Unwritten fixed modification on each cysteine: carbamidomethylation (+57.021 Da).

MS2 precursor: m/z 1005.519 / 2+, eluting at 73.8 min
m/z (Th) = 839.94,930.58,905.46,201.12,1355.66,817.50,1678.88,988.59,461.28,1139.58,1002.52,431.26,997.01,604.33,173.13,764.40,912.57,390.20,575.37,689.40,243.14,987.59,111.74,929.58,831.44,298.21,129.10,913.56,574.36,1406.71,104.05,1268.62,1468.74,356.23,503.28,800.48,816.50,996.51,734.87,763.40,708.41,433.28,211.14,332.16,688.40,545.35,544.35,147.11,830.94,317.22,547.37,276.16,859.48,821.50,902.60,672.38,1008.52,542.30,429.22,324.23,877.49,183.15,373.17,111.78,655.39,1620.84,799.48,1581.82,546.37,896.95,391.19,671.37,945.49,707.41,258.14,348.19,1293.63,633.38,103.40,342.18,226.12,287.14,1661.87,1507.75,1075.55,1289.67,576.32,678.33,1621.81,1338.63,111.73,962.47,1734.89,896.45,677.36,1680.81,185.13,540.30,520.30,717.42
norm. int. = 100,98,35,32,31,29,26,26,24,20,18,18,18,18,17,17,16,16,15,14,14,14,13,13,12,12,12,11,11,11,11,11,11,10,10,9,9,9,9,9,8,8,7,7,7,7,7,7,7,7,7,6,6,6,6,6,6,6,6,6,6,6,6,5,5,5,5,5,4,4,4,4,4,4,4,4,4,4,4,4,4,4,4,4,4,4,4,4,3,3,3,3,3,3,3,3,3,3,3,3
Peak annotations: y1 +K at 147.11, y2 +E at 276.16, y3 +N at 390.20, y4 +L at 503.28, y5 +T at 604.33, y6 +I at 717.42, y8 +NN at 945.49, y9 +G at 1002.52, y10 +H at 1139.58, y11 +E at 1268.62, y12 +S at 1355.66, y12 2+ at 678.33, y13 +L at 1468.74, y13 2+ at 734.87, y14 +L at 1581.82, y15 +P at 1678.88, y15 2+ at 839.94, y16 2+ +M at 905.46, b2 +SI at 201.12, b3 +M at 332.16, b4 +P at 429.22, b5 +L at 542.30, b6 +L at 655.39, b9 +SEH at 1008.52, b12 +GNN at 1293.63, b13 +I at 1406.71, b14 +T at 1507.75, b15 +L at 1620.84, b16 +N at 1734.89, y1-H2O at 129.10, y2-H2O at 258.14, y3-NH3 at 373.17, y12-NH3 at 1338.63, y15-H2O 2+ at 830.94, y16-H2O 2+ at 896.45, y16-NH3 2+ at 896.95, a2 at 173.13, parent-H2O 2+ at 996.51, parent-NH3 2+ at 997.01, int. PL-CO at 183.15, int. PL at 211.14, int. PLL at 324.23, int. IMP at 342.18, int. PLLSE at 540.30, int. PLLSEH at 677.36, imm M at 104.05, y15-H2O 2+ iso1 at 831.44
Sequence: SIMPLLSEHGNNITLNEK (confident, 99%)
Formula: C86H144N24O29S; Bonds covered: 15 of 17; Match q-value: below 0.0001; Precursor neutral mass: 2009.023 Da

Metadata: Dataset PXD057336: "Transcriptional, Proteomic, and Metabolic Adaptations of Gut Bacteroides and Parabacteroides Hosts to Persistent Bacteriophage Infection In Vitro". Proteins were proteolysed with trypsin. MS2 spectra: HCD, acquired on Orbitrap Exploris 480.